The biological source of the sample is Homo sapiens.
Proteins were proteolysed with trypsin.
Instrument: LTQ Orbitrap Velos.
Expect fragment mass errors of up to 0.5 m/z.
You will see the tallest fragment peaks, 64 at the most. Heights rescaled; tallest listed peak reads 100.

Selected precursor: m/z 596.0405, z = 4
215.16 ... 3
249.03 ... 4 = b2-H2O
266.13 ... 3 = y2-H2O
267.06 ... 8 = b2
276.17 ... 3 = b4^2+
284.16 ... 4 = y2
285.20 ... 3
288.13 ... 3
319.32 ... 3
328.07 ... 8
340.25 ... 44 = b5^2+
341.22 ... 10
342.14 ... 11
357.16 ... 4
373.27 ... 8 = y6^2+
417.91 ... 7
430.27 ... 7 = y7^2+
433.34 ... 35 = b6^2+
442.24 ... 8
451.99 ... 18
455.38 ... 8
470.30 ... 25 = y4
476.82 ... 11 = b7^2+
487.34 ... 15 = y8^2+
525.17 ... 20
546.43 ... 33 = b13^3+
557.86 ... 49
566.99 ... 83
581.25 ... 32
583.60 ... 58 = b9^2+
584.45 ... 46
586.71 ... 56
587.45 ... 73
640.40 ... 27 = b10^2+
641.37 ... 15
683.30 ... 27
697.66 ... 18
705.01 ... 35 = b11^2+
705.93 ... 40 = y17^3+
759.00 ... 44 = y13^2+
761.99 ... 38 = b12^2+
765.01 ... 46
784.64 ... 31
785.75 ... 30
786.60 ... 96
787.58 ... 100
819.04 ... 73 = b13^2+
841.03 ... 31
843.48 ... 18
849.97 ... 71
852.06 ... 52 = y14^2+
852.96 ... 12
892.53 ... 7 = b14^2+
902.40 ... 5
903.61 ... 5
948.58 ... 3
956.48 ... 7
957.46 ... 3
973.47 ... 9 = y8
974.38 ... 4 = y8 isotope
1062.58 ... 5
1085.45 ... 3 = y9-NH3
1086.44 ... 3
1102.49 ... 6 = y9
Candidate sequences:
1. HEFHKWSTIIENNFQEGHK (confident)
Modified residues: none; Molecular formula: C108H153N31O31; Precursor error: -0.8 ppm; Bond coverage: 13 of 18; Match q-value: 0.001; Protein's organism: Homo sapiens; Observed mass: 2380.133 Da; Stretches of unproven order: H1-E2, F3-H4, T8-I9, E16-G17, H18-K19